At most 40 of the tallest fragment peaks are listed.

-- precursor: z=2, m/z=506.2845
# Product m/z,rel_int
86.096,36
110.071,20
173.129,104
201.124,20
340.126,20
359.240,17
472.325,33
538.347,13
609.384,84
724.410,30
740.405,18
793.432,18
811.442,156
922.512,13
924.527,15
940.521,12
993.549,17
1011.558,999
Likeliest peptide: SLSDHLLRA
Match confidence: 0.99
Other contenders: n/a
Elemental formula: C43H74N14O14 | Theoretical neutral mass: 1010.5509 Da | Mass error: +3.5 ppm | Matched intensity: 96% | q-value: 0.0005 | Measured neutral mass: 1010.554 Da
Peaks accounted for:
y3	359.240
y4	472.325
y5	609.384
y6	724.410
y7	811.442
y8	924.527
b2	201.124
b8	922.512
y7-H2O	793.432
a2	173.129
parent	1011.558
int SDH	340.126
imm. L/I	86.096
imm. H	110.071

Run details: The sample analysed here came from Homo sapiens. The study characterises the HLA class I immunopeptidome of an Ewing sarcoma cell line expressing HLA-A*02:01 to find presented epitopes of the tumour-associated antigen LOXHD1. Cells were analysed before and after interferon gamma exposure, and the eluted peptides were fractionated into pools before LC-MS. Experimental condition: run type: fraction series; strain: SK-N-MC expressing HLA-A*02:01; material: cells; health: Ewing sarcoma; treatment: untreated; extract: HLA class I peptides (bb7.2 immunoprecipitation); fraction: 8. These are peptides measured without any protease digest. Spectra from Orbitrap Fusion.